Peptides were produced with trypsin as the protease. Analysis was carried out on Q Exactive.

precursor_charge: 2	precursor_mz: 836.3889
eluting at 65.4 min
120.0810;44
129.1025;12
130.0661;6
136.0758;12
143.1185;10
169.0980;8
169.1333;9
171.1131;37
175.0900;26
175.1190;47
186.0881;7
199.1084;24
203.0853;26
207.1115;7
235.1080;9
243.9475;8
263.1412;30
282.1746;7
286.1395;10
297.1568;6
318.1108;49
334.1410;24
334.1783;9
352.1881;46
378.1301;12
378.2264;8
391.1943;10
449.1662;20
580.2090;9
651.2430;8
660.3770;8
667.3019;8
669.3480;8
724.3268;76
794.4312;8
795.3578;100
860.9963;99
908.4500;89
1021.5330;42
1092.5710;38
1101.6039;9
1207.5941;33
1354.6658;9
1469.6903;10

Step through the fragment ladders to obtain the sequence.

In neutral form, the 2+ precursor at m/z 836.3889 has a mass of 1670.763 Da.

The y ladder begins at 19.018 (water plus a proton) and is read from the C-terminus:
y1 175.1190: +156.1012 = R
y3 391.1943: +216.0753 = maybe D + T, or E + S; order not shown
y5 667.3019: +276.1076 = maybe E + F; order not shown
y6 724.3268: +57.0249 = G
y7 795.3578: +71.0310 = A
y8 908.4500: +113.0922 = L/I
y9 1021.5330: +113.0830 = L/I
y10 1092.5710: +71.0380 = A
y11 1207.5941: +115.0231 = D
y12 1354.6658: +147.0717 = F
y13 1469.6903: +115.0245 = D
Taking the last y ion from MH+ leaves 202.08 = maybe A + M, or T + T; order not shown

In the b series, reading runs from the N-terminus and begins at a proton (1.007):
b2 203.0853: +202.0780 = maybe A + M, or D + S, or T + T; order not shown
b3 318.1108: +115.0255 = D
b5 580.2090: +262.0982 = maybe D + F, or M + M; order not shown
b6 651.2430: +71.0340 = A

Putting the steps together: [gap 202.0780]DFDALLAG[gap 276.1076][gap 216.0753]R. This is not a full sequence. Mass does not tell L from I, so L stands for either.

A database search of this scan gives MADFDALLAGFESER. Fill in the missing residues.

202.0780 Da is MA, whose residues add up to 202.078.
276.1076 Da is FE, whose residues add up to 276.111.
216.0753 Da is SE, whose residues add up to 216.075.
The peptide's calculated mass is 1670.761 Da.

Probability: 0.99
Fragment annotation: 120.0810 = imm F, 175.0900 = a2+, 175.1190 = y1+, 203.0853 = b2+, 318.1108 = b3+, 334.1410 = internal ADF, 378.1301 = internal DFD, 391.1943 = y3+, 449.1662 = internal ADFD, 580.2090 = b5+, 651.2430 = b6+, 667.3019 = y5+, 724.3268 = y6+, 795.3578 = y7+, 908.4500 = y8+, 1021.5330 = y9+, 1092.5710 = y10+, 1207.5941 = y11+, 1354.6658 = y12+, 1469.6903 = y13+